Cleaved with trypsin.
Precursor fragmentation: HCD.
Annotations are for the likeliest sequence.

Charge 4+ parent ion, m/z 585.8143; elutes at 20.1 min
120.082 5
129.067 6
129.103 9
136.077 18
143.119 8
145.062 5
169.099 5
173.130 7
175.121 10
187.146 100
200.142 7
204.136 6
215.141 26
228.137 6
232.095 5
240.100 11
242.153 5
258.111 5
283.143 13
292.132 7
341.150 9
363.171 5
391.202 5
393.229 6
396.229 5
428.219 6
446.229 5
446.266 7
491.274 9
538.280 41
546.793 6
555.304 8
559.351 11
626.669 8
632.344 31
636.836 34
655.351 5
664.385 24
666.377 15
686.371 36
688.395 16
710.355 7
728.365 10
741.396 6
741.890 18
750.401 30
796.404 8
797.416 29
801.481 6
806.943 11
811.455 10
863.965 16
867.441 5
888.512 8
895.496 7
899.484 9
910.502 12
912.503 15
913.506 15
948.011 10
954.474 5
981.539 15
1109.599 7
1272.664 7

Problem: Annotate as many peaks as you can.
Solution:
y1	175.121
y4	538.280
y5	666.377
y6	797.416
y7	910.502
y8	981.539
y8^2	491.274
y9	1109.599
y9^2	555.304
y10	1272.664
y10^2	636.836
y11^2	686.371
y12^2	750.401
y13^2	806.943
y14^2	863.965
y15^2	899.484
y16^2	948.011
y16^3	632.344
b2	215.141
b5	446.229
b8	728.365
y9-NH3^2	546.793
y12-H2O^2	741.396
y12-NH3^2	741.890
b5-H2O	428.219
b8-H2O	710.355
a2	187.146
int(SG)	145.062
int(PA)	169.099
int(NL-CO)	200.142
int(NL)	228.137
int(SGS)	232.095
int(LQ)	242.153
int(PAN)	283.143
int(YQ)	292.132
int(YQA)	363.171
int(QVY)	391.202
int(PANL)	396.229
imm Y	136.077

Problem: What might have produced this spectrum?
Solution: TLSGSPANLQVYQAIMKPHER
Match probability: 0.99
Could also be: -

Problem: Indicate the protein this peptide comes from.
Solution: Serine hydroxymethyltransferase, cytosolic (SHM2, P37291), residues 108 to 128.